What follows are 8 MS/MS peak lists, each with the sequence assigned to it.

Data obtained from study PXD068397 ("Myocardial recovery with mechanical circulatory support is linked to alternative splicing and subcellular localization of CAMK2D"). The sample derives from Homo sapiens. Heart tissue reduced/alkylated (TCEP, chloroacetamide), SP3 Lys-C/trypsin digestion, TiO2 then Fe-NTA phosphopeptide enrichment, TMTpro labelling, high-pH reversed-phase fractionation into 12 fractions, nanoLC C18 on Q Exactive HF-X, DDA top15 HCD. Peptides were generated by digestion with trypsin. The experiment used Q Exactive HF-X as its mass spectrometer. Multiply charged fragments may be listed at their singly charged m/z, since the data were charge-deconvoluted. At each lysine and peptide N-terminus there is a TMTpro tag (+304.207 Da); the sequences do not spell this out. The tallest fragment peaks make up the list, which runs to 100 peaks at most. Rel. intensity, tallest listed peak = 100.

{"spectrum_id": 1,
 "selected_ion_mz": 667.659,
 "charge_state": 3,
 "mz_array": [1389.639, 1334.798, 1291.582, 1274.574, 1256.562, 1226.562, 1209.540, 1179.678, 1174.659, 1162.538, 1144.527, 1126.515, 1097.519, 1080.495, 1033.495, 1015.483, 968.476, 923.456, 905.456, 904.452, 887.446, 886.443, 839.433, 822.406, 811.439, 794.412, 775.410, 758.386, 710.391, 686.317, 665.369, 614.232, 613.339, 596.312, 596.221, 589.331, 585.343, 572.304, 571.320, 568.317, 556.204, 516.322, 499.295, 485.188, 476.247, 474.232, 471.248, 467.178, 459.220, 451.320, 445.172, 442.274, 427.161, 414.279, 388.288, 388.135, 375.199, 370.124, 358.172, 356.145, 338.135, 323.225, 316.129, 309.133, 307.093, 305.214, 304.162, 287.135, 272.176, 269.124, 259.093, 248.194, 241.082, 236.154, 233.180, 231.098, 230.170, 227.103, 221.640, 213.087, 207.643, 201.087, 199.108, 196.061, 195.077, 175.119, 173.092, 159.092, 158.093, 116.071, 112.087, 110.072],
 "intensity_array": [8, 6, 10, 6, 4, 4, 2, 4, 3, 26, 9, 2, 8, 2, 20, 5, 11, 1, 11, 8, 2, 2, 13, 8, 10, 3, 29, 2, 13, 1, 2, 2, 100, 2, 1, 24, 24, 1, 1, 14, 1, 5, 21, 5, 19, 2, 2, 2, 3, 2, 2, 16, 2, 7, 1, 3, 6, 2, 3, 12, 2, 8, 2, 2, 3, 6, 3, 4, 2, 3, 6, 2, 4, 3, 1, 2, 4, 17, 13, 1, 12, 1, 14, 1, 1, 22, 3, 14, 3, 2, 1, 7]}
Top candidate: HGNPEEEEWLTAER (99%)
Calculated mass: 1999.9560 Da | Explained intensity: 82% | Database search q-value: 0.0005 | Protein: Ubiquitin carboxyl-terminal hydrolase 9X (USP9X, Q93008)
Annotation:
ion	m/z
b3	613.34
y6	775.41
y9	1162.54
a3	585.34
y5	589.33
y1	175.12
b2	499.30
y8	1033.50
y4	476.25
int(PE)	227.10
b1	442.27
imm. W	159.09
int(PE-CO)	199.11
b1++	221.64
b5	839.43
b4	710.39
int(PEE)	356.15
b6	968.48
y10	1291.58
a5	811.44
y9-H2O	1144.53
y7	904.45
b7	1097.52
b5-NH3	822.41
imm. H	110.07
a1	414.28
y3	375.20
whole tag	305.21
int(EE)	259.09
y8-H2O	1015.48
int(PEEE)	485.19
b8	1226.56
int(EE-H2O)	241.08
y2-NH3	287.14
int(GNP)	269.12
y1-NH3	158.09
int(EEE)	388.14
y2	304.16
y3-NH3	358.17
y4-NH3	459.22
int(TA)	173.09
int(EEE-H2O)	370.12
int(PEEEE)	614.23
b3-NH3	596.31
y7-H2O	886.44
b7-NH3	1080.50
int(EW)	316.13
int(EE-CO)	231.10
int(PEE-H2O)	338.14
int(EEW-H2O)	427.16
int(EEW)	445.17
b8-NH3	1209.54
y6-NH3	758.39
imm. R-NH3	112.09
int(AE)	201.09
y5-NH3	572.30
y5-H2O	571.32

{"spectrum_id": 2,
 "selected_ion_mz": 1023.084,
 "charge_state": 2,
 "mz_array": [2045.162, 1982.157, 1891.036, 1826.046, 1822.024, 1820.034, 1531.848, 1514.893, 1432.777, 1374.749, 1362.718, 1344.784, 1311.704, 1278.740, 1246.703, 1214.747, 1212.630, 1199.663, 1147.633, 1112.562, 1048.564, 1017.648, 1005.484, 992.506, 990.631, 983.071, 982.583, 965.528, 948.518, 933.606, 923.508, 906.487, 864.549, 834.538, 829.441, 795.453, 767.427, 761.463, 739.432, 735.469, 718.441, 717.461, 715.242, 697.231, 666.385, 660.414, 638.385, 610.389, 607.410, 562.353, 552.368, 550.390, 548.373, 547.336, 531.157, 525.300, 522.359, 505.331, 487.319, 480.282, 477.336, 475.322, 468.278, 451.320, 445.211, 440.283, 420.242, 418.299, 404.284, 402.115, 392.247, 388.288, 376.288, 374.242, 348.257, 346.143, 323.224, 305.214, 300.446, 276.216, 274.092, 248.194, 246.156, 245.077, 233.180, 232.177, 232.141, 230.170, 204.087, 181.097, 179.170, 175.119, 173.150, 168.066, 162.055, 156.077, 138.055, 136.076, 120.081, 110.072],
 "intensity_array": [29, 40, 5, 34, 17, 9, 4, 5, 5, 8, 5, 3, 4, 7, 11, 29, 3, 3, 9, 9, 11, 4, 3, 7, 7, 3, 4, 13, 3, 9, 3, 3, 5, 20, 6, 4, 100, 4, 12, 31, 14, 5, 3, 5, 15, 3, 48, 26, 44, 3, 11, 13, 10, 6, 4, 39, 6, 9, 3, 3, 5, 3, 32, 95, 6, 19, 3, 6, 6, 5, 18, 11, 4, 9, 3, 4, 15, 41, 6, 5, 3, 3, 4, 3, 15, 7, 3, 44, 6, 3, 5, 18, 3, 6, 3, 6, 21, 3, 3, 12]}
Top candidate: YGIEPTM[+15.9949]VVQGVK (99%)
Calculated mass: 2044.1524 Da | Explained intensity: 55% | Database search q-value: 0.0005 | Protein: Ubiquitin-like modifier-activating enzyme 6 (UBA6, A0AVT1)
Annotation:
ion	m/z
b4	767.43
y1	451.32
b3	638.39
y3	607.41
whole tag	305.21
b2	525.30
b1	468.28
y4	735.47
precursor	2045.16
y9-CH4SO	1214.75
a3	610.39
y5	834.54
a1	440.28
y4-NH3	718.44
y2	550.39
b6	965.53
a4	739.43
b7-CH4SO	1048.56
b9-CH4SO	1246.70
b7	1112.56
y6	933.61
b8-CH4SO	1147.63
y9	1278.74
int(PTM[+15.9949]V)	445.21
y4-H2O	717.46
int(PTM[+15.9949])	346.14
imm. Y	136.08

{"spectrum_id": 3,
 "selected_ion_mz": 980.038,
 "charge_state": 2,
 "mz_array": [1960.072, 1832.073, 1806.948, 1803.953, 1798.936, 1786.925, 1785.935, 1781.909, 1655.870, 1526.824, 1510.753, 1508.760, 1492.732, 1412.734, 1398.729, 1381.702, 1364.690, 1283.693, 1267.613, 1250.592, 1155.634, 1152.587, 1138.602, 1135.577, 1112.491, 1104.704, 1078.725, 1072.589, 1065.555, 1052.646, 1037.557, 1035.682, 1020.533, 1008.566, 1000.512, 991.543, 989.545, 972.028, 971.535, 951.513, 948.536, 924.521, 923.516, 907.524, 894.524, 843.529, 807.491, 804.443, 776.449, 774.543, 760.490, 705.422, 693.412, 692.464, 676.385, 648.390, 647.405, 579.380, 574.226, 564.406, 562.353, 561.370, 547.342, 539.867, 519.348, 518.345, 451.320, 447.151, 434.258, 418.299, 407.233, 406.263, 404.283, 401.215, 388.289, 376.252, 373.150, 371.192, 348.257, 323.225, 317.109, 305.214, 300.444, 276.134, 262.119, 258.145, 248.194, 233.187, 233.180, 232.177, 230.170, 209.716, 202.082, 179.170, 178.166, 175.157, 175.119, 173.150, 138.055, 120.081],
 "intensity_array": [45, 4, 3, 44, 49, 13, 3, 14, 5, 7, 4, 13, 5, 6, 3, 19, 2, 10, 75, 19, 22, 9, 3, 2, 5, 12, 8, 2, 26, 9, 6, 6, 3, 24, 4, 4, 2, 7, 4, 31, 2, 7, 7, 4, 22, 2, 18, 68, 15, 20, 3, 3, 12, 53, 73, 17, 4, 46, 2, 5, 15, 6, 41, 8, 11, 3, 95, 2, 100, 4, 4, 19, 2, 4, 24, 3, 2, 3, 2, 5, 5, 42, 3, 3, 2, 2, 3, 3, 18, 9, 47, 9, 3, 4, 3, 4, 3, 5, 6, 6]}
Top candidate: ELEQFNSDIQK (99%)
Calculated mass: 1958.0606 Da | Explained intensity: 64% | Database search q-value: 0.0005 | Protein: Dystrophin (DMD, P11532)
Annotation:
ion	m/z
b1	434.26
y1	451.32
b8	1267.61
b3	676.39
b4	804.44
y3	692.46
y2	579.38
whole tag	305.21
b2	547.34
b5	951.51
b6	1065.56
y6	1008.57
y5	894.52
y7	1155.63
b8-NH3	1250.59
a1	406.26
y4	807.49
a3	648.39
y2-NH3	562.35
a4	776.45
b10	1508.76
a2	519.35
y8	1283.69
b7	1152.59
a5 13C	924.52
a5	923.52
imm. F	120.08
a6	1037.56
y2-H2O	561.37
y9	1412.73
int(NSD)	317.11
y6-NH3	991.54
int(NS)	202.08
int(LEQ)	371.19
y7-NH3	1138.60
int(QF)	276.13
int(FN)	262.12

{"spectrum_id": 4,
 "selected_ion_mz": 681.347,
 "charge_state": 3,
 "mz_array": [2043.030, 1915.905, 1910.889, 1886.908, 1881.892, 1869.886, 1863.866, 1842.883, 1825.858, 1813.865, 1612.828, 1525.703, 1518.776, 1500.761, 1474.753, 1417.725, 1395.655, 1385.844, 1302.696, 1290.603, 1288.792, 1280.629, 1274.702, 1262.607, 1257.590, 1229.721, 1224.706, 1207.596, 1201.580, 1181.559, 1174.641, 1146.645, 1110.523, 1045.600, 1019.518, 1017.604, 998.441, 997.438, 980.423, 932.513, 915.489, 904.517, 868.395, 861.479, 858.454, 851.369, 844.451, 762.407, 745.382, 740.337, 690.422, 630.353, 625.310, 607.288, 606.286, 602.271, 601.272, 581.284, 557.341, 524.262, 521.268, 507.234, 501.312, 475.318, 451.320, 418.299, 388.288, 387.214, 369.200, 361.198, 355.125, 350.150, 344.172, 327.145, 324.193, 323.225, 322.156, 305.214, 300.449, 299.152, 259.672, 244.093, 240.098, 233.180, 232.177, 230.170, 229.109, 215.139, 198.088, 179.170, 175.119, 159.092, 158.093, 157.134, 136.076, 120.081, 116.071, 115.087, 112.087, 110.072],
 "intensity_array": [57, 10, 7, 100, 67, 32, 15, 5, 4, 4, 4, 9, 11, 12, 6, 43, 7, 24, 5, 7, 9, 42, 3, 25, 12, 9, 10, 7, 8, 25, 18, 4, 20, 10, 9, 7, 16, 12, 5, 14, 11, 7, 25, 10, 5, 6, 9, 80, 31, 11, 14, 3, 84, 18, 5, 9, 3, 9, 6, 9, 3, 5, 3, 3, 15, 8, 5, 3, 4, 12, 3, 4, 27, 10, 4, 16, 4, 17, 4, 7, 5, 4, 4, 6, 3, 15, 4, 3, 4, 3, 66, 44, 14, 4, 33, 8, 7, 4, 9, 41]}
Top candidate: GREDVALEQDTYWR (99%)
Calculated mass: 2041.0190 Da | Explained intensity: 53% | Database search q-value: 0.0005 | Protein: Microtubule-associated protein 1A (MAP1A, P78559)
Annotation:
ion	m/z
y4	625.31
b4	762.41
y1	175.12
imm. W	159.09
b10	1417.73
y10	1280.63
imm. Y	136.08
b4-NH3	745.38
y2-NH3	344.17
y9	1181.56
y10-H2O	1262.61
y6	868.40
y8	1110.52
b8	1174.64
whole tag	305.21
y1-NH3	158.09
b6	932.51
y7	997.44
b11-H2O	1500.76
y2	361.20
b11	1518.78
b6-NH3	915.49
y5	740.34
b7	1045.60
b5	861.48
b5-NH3	844.45
imm. R-NH3	112.09
y3	524.26
a7	1017.60
y11	1395.66
a6	904.52
y6-NH3	851.37
b9	1302.70
y3-NH3	507.23
b2++	259.67
int(YW)	350.15
a8	1146.65
int(QD)	244.09
b3++	324.19
int(YW-CO)	322.16
b2-NH3	501.31
b3-NH3	630.35
a9	1274.70

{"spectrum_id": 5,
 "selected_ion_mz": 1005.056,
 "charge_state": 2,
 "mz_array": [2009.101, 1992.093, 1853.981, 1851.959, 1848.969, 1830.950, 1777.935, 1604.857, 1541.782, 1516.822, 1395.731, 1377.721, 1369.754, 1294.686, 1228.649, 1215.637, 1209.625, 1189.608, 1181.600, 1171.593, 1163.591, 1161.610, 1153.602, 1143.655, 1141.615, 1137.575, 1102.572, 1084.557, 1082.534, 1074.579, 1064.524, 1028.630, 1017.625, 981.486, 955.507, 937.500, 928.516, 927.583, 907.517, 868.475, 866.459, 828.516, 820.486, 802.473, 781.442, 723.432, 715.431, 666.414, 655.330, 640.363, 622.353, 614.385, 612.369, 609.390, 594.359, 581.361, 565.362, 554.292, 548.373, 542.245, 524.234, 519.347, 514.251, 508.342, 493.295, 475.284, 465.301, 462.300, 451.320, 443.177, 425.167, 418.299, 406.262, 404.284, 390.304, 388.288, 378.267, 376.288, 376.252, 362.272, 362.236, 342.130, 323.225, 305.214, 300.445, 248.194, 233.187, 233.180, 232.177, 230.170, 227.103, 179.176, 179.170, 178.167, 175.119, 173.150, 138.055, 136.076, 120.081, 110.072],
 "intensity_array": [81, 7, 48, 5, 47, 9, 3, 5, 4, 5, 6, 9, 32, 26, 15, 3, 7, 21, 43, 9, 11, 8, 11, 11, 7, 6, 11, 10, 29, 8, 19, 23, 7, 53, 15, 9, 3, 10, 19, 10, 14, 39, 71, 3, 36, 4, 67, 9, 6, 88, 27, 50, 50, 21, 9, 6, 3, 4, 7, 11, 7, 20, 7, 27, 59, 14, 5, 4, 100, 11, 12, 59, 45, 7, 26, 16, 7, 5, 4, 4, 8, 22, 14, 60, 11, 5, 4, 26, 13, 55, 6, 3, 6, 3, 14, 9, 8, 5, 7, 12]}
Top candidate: TSFPEDTVITYK (99%)
Calculated mass: 2008.1014 Da | Explained intensity: 55% | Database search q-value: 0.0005 | Protein: Complement decay-accelerating factor (CD55, P08174)
Annotation:
ion	m/z
y1	451.32
b3	640.36
precursor	2009.10
y3	715.43
whole tag	305.21
b2	493.30
b6	981.49
a3	612.37
y2	614.39
b1	406.26
b8	1181.60
y4	828.52
y9	1369.75
b7	1082.53
b3-H2O	622.35
b9	1294.69
y6	1028.63
int(PED)	342.13
b7-H2O	1064.52
b2-H2O	475.28
b5	866.46
int(PEDTV)	542.25
int(PEDT)	443.18
a8	1153.60
y7	1143.66
b8-H2O	1163.59
y5	927.58
b10-H2O	1377.72
imm. F	120.08
a1	378.27
b10	1395.73
int(PEDTVI)	655.33
int(PE)	227.10
imm. Y	136.08
y10	1516.82
a2	465.30

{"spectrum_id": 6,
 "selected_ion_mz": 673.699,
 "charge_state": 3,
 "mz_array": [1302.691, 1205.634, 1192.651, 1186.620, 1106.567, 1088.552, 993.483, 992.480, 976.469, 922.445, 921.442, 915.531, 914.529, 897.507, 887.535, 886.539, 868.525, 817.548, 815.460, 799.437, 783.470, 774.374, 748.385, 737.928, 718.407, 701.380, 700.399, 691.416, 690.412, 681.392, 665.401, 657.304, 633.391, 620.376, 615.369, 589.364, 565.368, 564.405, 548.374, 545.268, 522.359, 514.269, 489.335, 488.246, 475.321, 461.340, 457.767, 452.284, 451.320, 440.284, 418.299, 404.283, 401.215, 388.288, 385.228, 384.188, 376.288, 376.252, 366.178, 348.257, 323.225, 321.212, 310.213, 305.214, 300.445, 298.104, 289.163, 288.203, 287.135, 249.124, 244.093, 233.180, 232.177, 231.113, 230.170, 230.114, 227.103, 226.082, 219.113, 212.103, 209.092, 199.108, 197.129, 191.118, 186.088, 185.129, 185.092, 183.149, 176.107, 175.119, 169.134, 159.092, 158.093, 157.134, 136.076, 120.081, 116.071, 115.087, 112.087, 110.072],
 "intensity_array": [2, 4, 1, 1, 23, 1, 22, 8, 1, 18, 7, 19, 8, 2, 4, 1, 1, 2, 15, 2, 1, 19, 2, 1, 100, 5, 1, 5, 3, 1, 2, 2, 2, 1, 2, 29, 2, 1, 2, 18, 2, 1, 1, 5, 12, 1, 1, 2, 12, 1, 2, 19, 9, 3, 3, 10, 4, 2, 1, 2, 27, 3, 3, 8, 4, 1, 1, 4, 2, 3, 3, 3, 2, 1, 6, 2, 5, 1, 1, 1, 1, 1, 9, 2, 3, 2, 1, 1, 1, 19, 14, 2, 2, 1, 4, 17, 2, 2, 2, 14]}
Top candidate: VANEPVLAFTQGSPER (99%)
Calculated mass: 2018.0757 Da | Explained intensity: 61% | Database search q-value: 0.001 | Protein: Delta-1-pyrroline-5-carboxylate dehydrogenase, mitochondrial (ALDH4A1, P30038)
Annotation:
ion	m/z
b4	718.41
b3	589.36
y1	175.12
y7	774.37
b1	404.28
y5	545.27
imm. F	120.08
b5	815.46
int(PV-CO)	169.13
b2	475.32
y3-NH3	384.19
y3	401.22
int(PV)	197.13
whole tag	305.21
y9	992.48
b6	914.53
y8	921.44
b4-NH3	701.38
y4	488.25
int(EP)	227.10
a1	376.29
int(PVL)	310.21
int(FT)	249.12
a4	690.41
int(NE)	244.09
int(AN)	186.09
y1-NH3	158.09
imm. R-NH3	112.09
int(AF-CO)	191.12
b6-NH3	897.51
int(LA)	185.13
y2-NH3	287.14
int(TQ)	230.11
int(LA-CO)	157.13
int(EP-CO)	199.11
int(SP)	185.09
int(NE-H2O)	226.08
y11-H2O	1186.62
int(FT-H2O)	231.11
int(AF)	219.11
b4-H2O	700.40
int(TQ-H2O)	212.10
int(EP-H2O)	209.09
a6	886.54

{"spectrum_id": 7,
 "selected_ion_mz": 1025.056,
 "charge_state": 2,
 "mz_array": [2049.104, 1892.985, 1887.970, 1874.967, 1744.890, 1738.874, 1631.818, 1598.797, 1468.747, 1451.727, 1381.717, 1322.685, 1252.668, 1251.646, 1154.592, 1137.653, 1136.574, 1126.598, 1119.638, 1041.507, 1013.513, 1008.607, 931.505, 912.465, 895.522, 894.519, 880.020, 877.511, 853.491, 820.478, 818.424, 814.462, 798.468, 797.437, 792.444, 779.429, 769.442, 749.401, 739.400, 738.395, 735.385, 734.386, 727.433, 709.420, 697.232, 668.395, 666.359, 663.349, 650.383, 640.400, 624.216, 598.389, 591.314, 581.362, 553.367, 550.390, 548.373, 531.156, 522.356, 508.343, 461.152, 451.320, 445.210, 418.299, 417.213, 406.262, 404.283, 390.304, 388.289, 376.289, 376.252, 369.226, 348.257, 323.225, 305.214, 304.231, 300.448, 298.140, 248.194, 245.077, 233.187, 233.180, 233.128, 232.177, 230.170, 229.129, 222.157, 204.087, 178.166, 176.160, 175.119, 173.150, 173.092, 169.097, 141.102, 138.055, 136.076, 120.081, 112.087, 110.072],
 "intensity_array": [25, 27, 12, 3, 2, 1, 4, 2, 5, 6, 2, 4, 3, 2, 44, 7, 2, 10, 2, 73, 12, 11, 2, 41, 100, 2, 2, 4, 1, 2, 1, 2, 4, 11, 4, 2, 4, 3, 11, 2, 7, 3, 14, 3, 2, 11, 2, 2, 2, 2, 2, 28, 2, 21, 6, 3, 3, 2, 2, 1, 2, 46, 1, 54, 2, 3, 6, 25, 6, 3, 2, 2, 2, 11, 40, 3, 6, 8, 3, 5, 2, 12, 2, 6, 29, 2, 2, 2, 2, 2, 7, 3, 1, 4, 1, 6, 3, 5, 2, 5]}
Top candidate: LYSEDELPAEFK (99%)
Calculated mass: 2048.0963 Da | Explained intensity: 73% | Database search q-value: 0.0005 | Protein: Cilia- and flagella-associated protein 20 (CFAP20, Q9Y6A4)
Annotation:
ion	m/z
y5	895.52
b6	1041.51
b1	418.30
y1	451.32
b7	1154.59
b5	912.47
whole tag	305.21
y2	598.39
a1	390.30
precursor	2049.10
b2	581.36
y3	727.43
a6	1013.51
y6	1008.61
b3	668.40
b4	797.44
a7	1126.60
int(PAE)	298.14
y7	1137.65
b10	1451.73
a2	553.37
imm. F	120.08
int(ED)	245.08
y10	1468.75
y11	1631.82
a4	769.44
b9	1322.69
y5-H2O	877.51
y4	798.47
int(PA)	169.10
y3-H2O	709.42
y8	1252.67
imm. Y	136.08
y7-H2O	1119.64
b11	1598.80
b7-H2O	1136.57
int(SEDE)	461.15
b4-H2O	779.43
a3	640.40
b8	1251.65
y9	1381.72
b3-H2O	650.38
int(PA-CO)	141.10
int(PAEF)	445.21

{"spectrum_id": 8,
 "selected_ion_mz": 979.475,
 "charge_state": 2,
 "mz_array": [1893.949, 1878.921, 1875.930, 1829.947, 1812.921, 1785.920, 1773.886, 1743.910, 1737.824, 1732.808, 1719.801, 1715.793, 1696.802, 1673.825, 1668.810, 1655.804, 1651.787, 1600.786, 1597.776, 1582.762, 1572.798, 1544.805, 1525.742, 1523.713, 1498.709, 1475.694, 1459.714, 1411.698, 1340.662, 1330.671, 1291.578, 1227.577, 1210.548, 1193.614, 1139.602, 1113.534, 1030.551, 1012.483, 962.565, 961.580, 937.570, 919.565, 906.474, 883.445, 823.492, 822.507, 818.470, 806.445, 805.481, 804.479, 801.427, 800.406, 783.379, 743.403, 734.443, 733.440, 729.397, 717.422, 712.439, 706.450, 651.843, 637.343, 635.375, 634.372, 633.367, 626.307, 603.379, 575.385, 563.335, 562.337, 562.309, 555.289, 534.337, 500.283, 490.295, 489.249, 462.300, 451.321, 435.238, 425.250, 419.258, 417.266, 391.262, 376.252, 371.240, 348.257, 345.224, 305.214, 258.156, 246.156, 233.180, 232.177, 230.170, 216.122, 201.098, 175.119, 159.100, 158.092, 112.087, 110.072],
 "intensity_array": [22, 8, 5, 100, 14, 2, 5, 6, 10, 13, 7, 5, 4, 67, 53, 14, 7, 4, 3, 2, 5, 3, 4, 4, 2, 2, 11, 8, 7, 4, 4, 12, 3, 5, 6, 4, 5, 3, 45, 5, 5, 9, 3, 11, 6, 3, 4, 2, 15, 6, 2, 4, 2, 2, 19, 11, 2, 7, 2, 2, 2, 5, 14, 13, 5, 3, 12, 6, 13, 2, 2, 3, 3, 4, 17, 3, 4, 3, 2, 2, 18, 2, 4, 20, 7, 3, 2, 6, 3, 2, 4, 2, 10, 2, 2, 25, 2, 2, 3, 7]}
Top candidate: NAINTEM[+15.9949]YHEIM[+15.9949]R (90%)
Calculated mass: 1956.9358 Da | Explained intensity: 21% | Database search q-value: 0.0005 | Protein: Enoyl-CoA delta isomerase 2 (ECI2, O75521)
Annotation:
ion	m/z
y1	175.12
b1	419.26
b2	490.30
b3	603.38
b10-CH4SO	1459.71
y3-CH4SO	371.24
b4	717.42
imm. H	110.07
whole tag	305.21
a3	575.39
b8-CH4SO	1193.61
b7-CH4SO	1030.55
y5-CH4SO	637.34
b11-CH4SO	1572.80
a2	462.30
b9-CH4SO	1330.67
a1	391.26
b10	1523.71
y4-CH4SO	500.28
y10-CH4SO	1291.58
y6-CH4SO	800.41
b5	818.47
imm. R-NH3	112.09
y2-CH4SO	258.16
y1-NH3	158.09
y12-CH4SO	1475.69
y3	435.24